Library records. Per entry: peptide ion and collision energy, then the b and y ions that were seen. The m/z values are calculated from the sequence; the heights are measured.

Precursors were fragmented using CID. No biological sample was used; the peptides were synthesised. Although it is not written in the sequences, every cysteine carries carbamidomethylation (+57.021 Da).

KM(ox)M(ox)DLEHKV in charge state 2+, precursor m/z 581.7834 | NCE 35
246.18 10 y2
276.14 1 b2
326.15 1 b5++
370.70 1 y6++
383.24 22 y3
423.17 1 b3
459.20 13 b7++
512.28 3 y4
517.74 35 y8++
523.24 100 b8++
538.20 14 b4
625.37 15 y5
651.28 2 b5
740.39 2 y6
780.33 15 b6
887.43 4 y7
917.39 15 b7
1034.46 8 y8

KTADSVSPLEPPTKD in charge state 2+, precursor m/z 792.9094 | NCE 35
230.15 1 b2
262.14 1 y2
301.19 1 b3
345.18 1 b7++
363.19 1 y3
400.21 1 y7++
416.21 7 b4
450.25 1 b9++
460.24 4 y4
492.26 1 y9++
503.25 1 b5
557.29 100 y5
563.29 1 b11++
585.31 1 y11++
602.31 7 b6
662.34 1 b13++
678.34 3 y13++
686.34 3 y6
689.35 9 b7
726.39 5 b14++
786.40 1 b8
799.42 1 y7
896.47 16 y8
899.48 6 b9
983.50 19 y9
1028.53 86 b10
1082.57 3 y10
1125.58 2 b11
1169.60 15 y11
1222.63 1 b12
1284.63 2 y12
1323.68 4 b13
1355.67 4 y13
1451.77 1 b14
1456.72 6 y14

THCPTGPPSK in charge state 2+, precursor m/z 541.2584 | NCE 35
234.14 2 y2
239.11 39 b2
243.14 1 y5++
299.13 1 b5++
331.20 1 y3
399.14 38 b3
422.21 4 y8++
424.69 2 b8++
428.25 40 y4
468.21 2 b9++
485.27 9 y5
490.73 17 y9++
586.32 2 y6
597.24 1 b5
654.27 5 b6
683.37 65 y7
751.32 1 b7
843.40 100 y8
848.37 4 b8
935.40 6 b9